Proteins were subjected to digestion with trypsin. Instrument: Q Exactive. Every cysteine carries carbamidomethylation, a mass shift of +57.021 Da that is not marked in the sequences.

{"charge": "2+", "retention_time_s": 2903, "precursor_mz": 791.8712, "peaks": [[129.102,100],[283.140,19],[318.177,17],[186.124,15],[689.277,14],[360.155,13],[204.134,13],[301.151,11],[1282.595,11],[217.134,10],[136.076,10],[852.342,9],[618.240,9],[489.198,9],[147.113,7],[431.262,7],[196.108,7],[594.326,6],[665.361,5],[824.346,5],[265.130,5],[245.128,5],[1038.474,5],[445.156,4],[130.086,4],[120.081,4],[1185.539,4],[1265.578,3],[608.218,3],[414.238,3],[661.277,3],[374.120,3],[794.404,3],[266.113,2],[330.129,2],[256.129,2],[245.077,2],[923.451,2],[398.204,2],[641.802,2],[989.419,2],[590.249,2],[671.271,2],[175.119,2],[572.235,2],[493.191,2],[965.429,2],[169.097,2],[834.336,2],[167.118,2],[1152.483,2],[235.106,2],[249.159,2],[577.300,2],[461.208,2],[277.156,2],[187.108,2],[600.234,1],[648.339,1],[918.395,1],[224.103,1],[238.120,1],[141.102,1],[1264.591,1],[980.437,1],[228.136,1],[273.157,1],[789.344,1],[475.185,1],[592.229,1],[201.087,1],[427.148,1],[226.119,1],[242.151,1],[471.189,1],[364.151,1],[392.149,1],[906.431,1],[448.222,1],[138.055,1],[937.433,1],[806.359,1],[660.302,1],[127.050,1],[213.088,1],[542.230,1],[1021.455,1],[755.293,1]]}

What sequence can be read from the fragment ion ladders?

The neutral mass calculated from the precursor m/z 791.8712 and charge 2+ is 1581.728 Da.

The y series is read from the C-terminus and starts from water plus a proton (19.018):
y1 147.113: +128.095 = K
y2 204.134: +57.021 = G
y3 318.177: +114.043 = N
y4 431.262: +113.085 = L/I
y5 594.326: +163.064 = Y
y6 665.361: +71.035 = A
y7 794.404: +129.043 = E
y8 923.451: +129.047 = E
y9 1038.474: +115.023 = D
y10 1185.539: +147.065 = F
y11 1282.595: +97.056 = P
Beyond the last y ion, up to the whole peptide (MH+): 300.14 = tentatively H + Y, or N + W, order unknown

We read the b series from the N-terminus, starting from a proton (1.007):
b? 301.151: +300.144 = an open gap
b? 398.204: +97.053 = P
b? 660.302: +262.098 = tentatively D + F, or M + M, order unknown
b? 789.344: +129.042 = E
b? 989.419: +200.075 = tentatively A + E, order unknown
b? 1152.483: +163.064 = Y
b? 1265.578: +113.095 = L/I
Taking water and the last b ion from MH+ leaves 299.15 = tentatively L/I + W, order unknown

From these steps alone: (300.144 Da)PFDEEAYLNGK. L = Leu or Ile.

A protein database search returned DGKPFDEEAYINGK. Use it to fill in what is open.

300.144 Da is DGK, whose residues add up to 300.143.
Total: 1581.731 Da calculated, 1581.728 Da from the precursor.

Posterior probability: 0.99
Fragment assignments:
y1	147.113
y2	204.134
y3	318.177
y4	431.262
y5	594.326
y6	665.361
y7	794.404
y8	923.451
y9	1038.474
y10	1185.539
y11	1282.595
y11^2	641.802
b3	301.151
b4	398.204
b6	660.302
b7	789.344
b9	989.419
b10	1152.483
b11	1265.578
y1-18	129.102
y1-17	130.086
y2-18	186.124
y2-17	187.108
y4-17	414.238
y5-17	577.300
y6-17	648.339
y9-17	1021.455
y11-18	1264.591
b3-18	283.140
a3	273.157
internal EEA	330.129
internal PFD	360.155
internal EAY	364.151
internal DEE	374.120
internal FDE	392.149
internal DEEA	445.156
internal YING	448.222
internal PFDE	489.198
internal EEAY	493.191
internal PFDEE	618.240
internal PFDEEA	689.277
imm. F	120.081
imm. Y	136.076